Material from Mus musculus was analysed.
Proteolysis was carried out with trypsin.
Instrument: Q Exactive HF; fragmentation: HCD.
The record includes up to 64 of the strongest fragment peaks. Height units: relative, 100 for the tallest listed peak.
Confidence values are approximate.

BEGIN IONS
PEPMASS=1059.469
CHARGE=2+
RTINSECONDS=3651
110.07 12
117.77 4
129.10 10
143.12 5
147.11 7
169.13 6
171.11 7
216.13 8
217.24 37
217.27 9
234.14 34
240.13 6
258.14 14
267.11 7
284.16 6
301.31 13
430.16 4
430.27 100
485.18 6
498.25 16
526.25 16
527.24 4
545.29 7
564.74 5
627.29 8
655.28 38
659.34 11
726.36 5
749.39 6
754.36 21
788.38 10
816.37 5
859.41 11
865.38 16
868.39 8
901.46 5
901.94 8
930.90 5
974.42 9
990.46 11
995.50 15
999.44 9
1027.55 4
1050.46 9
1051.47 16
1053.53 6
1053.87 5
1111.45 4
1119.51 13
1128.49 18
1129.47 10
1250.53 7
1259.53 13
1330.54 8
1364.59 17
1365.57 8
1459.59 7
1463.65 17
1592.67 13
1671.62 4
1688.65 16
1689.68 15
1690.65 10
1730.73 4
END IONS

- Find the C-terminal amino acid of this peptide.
  Lysine, K.

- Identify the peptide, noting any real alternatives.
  {"AVSMHEVNMEMAENDPVSK": "very high, 99%"}

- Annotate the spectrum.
  110.07 H immonium, 129.10 y1-H2O, 143.12 a2, 147.11 y1, 171.11 b2, 216.13 y2-H2O, 234.14 y2, 240.13 b3-H2O, 258.14 b3, 267.11 HE internal, 284.16 PVS internal, 430.27 y4, 485.18 SMHE internal, 498.25 a5, 526.25 b5, 545.29 y5, 564.74 b10++, 627.29 a6, 655.28 b6, 659.34 y6, 726.36 a7, 754.36 b7, 788.38 y7, 859.41 y8, 865.38 y15++, 868.39 b8, 930.90 y16++, 974.42 y17++, 990.46 y9, 999.44 b9, 1050.46 parent-H2O++, 1111.45 b10-NH3, 1119.51 y10, 1128.49 b10, 1250.53 y11, 1259.53 b11, 1330.54 b12, 1364.59 y12, 1459.59 b13, 1463.65 y13, 1592.67 y14, 1671.62 b15-NH3, 1688.65 b15